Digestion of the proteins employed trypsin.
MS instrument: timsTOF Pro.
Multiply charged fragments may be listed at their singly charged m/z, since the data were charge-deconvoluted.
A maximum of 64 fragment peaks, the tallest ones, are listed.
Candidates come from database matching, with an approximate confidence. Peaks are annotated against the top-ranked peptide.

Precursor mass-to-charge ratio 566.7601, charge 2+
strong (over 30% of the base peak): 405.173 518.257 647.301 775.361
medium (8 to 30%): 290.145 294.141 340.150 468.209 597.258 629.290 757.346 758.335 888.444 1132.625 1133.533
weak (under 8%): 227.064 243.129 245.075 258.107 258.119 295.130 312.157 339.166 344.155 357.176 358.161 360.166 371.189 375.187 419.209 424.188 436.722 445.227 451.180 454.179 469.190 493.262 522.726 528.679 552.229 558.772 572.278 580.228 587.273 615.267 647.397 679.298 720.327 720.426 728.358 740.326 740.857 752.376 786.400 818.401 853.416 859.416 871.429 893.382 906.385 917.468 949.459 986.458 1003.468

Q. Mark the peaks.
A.
518.257,y4
647.301,y5
1003.468,y8
243.129,b2
371.189,b3
615.267,b5
629.290,y5-H2O
986.458,y8-NH3
468.209,b4-H2O
469.190,b4-NH3
597.258,b5-H2O
357.176,LQD internal

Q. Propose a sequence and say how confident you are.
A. ELQDEQENK - highly likely

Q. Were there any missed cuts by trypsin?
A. None were missed.